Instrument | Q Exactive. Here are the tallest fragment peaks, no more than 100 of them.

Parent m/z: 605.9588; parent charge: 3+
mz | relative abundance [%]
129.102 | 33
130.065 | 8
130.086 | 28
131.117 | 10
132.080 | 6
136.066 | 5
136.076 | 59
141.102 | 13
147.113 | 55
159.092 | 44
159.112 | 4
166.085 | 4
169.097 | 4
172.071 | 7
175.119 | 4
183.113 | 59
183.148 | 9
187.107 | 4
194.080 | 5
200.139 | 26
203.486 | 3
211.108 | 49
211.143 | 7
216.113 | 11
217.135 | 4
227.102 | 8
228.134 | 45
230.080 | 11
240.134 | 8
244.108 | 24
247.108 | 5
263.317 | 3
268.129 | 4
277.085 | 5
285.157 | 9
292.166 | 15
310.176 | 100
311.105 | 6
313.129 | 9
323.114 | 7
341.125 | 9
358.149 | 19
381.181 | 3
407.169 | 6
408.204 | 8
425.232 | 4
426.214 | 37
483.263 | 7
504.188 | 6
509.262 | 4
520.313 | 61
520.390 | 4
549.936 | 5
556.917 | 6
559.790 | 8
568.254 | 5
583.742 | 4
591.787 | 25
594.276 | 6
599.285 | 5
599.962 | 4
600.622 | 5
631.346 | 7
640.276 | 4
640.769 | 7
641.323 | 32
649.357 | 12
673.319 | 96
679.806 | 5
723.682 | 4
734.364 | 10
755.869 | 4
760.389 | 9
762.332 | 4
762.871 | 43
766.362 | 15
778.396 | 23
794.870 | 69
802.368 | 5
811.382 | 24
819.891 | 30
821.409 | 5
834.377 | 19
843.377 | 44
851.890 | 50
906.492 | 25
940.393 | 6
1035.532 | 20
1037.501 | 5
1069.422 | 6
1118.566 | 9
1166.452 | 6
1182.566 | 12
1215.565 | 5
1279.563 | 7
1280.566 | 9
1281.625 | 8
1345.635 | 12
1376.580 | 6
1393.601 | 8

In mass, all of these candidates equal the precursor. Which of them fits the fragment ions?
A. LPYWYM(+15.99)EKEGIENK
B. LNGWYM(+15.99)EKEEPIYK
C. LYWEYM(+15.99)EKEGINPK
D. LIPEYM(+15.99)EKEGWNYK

Selected: B, LNGWYM(+15.99)EKEEPIYK.

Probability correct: 99%
Identified fragments: 129.102 y1-H2O, 130.086 y1-NH3, 136.076 Imm-Y, 147.113 y1, 159.092 Imm-W, 172.071 internal-NG, 183.148 internal-PI-CO, 200.139 a2, 211.108 b2-NH3, 211.143 internal-PI, 216.113 internal-GW-CO, 227.102 internal-EP, 228.134 b2, 244.108 internal-GW, 268.129 b3-NH3, 277.085 internal-M(+15.99)E, 285.157 b3, 292.166 y2-H2O, 310.176 y2, 311.105 internal-YM(+15.99), 358.149 internal-NGW, 407.169 internal-GWY, 509.262 y8-H2O++, 520.313 y4, 559.790 y9-CH4SO++, 591.787 y9++, 631.346 y5-H2O, 641.323 y10-CH4SO++, 649.357 y5, 673.319 y10++, 734.364 y11-CH4SO++, 760.389 y6-H2O, 762.871 y12-CH4SO++, 766.362 y11++, 778.396 y6, 794.870 y12++, 819.891 y13-CH4SO++, 843.377 y13-NH3++, 851.890 y13++, 906.492 y7, 1035.532 y8, 1118.566 y9-CH4SO, 1182.566 y9, 1281.625 y10-CH4SO, 1345.635 y10, 1376.580 b11-NH3, 1393.601 b11